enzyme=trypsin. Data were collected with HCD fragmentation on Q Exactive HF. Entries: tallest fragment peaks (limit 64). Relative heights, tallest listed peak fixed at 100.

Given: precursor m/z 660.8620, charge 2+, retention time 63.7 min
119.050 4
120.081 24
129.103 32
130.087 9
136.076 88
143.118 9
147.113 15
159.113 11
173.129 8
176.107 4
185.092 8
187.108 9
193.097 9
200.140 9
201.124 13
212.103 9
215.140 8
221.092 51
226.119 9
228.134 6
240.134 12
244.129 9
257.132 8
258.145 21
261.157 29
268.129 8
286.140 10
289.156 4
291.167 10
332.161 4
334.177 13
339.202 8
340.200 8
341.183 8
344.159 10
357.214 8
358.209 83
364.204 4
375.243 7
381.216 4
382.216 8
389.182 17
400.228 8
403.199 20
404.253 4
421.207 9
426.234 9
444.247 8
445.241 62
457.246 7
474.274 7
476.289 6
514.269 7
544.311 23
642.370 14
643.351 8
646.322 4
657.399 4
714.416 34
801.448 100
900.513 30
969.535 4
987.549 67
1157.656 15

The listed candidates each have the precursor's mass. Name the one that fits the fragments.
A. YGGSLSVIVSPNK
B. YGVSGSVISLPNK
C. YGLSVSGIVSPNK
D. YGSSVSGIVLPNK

YGLSVSGIVSPNK, choice C.

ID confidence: confident
What each peak is: 801.448 -> y8, 136.076 -> immonium Y, 358.209 -> y3, 987.549 -> y10, 445.241 -> y4, 221.092 -> b2, 714.416 -> y7, 129.103 -> y1-H2O, 900.513 -> y9, 261.157 -> y2, 544.311 -> y5, 258.145 -> int(GLS), 403.199 -> b4-H2O, 147.113 -> y1, 1157.656 -> y12, 334.177 -> b3, 201.124 -> int(LS), 240.134 -> int(GLS-H2O), 159.113 -> int(SV-CO), 421.207 -> b4, 193.097 -> a2, 212.103 -> int(PN), 244.129 -> y2-NH3, 130.087 -> y1-NH3, 187.108 -> int(SV), 341.183 -> y3-NH3, 340.200 -> y3-H2O, 173.129 -> int(LS-CO), 357.214 -> int(GLSV), 185.092 -> int(SP), 969.535 -> y10-H2O, 646.322 -> b7-H2O, 657.399 -> y6